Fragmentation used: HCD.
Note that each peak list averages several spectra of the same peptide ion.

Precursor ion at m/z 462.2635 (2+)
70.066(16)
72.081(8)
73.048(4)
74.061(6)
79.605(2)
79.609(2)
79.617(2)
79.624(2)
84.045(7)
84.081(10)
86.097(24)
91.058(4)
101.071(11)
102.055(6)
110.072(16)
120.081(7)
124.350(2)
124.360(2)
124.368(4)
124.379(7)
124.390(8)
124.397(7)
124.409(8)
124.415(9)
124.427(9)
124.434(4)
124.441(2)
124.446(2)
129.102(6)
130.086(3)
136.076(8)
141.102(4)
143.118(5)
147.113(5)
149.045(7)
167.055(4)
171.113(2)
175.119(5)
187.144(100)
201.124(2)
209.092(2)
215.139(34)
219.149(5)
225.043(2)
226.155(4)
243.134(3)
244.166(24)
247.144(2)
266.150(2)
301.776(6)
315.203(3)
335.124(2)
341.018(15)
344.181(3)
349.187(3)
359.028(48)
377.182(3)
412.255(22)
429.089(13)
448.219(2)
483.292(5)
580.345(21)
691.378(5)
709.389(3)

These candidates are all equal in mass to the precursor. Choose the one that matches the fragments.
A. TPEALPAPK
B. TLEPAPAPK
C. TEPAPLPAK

B, TLEPAPAPK. The b and y ions that match come to 4 for A, 9 for B and 2 for C.

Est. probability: 99%
Fragment assignments: 147.113 -> y1, 244.166 -> y2, 315.203 -> y3, 412.255 -> y4, 483.292 -> y5, 580.345 -> y6, 709.389 -> y7, 215.139 -> b2, 344.181 -> b3, 129.102 -> y1-H2O, 130.086 -> y1-NH3, 226.155 -> y2-H2O, 691.378 -> y7-H2O, 74.061 -> a1, 187.144 -> a2, 243.134 -> LE internal, 266.150 -> PAP internal, 70.066 -> P immonium, 84.045 -> E-H2O immonium, 84.081 -> K-NH3 immonium, 86.097 -> L/I immonium, 102.055 -> E immonium